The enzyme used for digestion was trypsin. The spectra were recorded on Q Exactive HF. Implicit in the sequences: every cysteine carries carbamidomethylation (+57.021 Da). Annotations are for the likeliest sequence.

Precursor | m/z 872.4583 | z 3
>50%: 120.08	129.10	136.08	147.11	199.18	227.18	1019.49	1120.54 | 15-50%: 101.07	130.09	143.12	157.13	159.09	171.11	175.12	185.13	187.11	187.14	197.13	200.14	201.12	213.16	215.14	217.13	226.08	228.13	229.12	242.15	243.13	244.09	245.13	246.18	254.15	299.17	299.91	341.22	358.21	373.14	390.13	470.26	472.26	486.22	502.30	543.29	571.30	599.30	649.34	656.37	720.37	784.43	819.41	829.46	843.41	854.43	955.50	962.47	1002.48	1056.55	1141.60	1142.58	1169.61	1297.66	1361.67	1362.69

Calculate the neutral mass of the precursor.
It comes to 2614.353 Da, via (m/z − 1.00728) × 3.

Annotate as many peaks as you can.
imm. F (120.08), y(1) (147.11), y(9) (1019.49), y(10) (1120.54), a(2) (199.18), y(1)-H2O (129.10), b(2) (227.18), int(NEE) (373.14), y(6) (720.37), y(9)-CH4SO (955.50), int(PFIN) (472.26), y(1)-NH3 (130.09), y(6)-CH4SO (656.37), b(5) (599.30), b(10) (1141.60), y(5) (649.34), int(PFINA) (543.29), int(LNEE) (486.22), int(ALG) (242.15), b(3) (341.22), b(4) (470.26), y(13) (1361.67), imm. Q (101.07), b(7) (843.41), y(4) (502.30), int(INA) (299.17), y(9)-NH3 (1002.48), y(2) (246.18), int(PFI) (358.21), y(7)-CH4SO (784.43), y(8) (962.47)

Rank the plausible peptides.
LLNEEPFINALGALTGNQAM(ox)QQVK
Confidence: 99%
Other candidates: none

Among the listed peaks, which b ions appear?
b2, b3, b4, b5, b7 and b10.

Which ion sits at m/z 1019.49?
For m/z 1019.49, the assignment is y(9): the last 9 residues (GNQAMQQVK), charge 1+.